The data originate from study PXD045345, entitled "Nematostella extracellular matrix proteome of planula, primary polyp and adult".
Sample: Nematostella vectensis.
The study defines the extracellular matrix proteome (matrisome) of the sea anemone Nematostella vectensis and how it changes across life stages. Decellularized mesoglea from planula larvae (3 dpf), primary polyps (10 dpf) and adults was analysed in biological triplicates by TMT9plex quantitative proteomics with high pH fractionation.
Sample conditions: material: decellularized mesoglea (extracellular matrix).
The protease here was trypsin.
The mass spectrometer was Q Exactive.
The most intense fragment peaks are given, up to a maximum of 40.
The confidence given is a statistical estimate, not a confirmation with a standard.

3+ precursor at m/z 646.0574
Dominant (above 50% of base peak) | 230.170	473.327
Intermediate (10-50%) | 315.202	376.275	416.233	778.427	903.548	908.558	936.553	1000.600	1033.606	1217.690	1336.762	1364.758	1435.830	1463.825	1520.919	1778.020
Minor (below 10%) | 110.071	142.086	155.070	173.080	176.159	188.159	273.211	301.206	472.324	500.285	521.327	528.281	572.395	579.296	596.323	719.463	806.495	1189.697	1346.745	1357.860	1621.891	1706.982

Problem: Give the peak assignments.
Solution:
230.170 → cleaved tag
273.211 → a1
301.206 → b1
376.275 → y1
416.233 → b2
473.327 → y2
521.327 → internal YK[+229.1629]
528.281 → internal PPSFV
572.395 → y3
579.296 → b3
719.463 → y4
806.495 → y5
903.548 → y6
908.558 → a4
936.553 → b4
1000.600 → y7
1033.606 → b5
1189.697 → a7
1217.690 → b7
1336.762 → a8
1346.745 → b8-H2O
1357.860 → y8
1364.758 → b8
1435.830 → a9
1463.825 → b9
1520.919 → y9

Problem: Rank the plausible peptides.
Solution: {"[+229.1629]-ADYK[+229.1629]PPSFVPK[+229.1629]": "very strong"}

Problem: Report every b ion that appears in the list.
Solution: b1, b2, b3, b4, b5, b7, b8 and b9.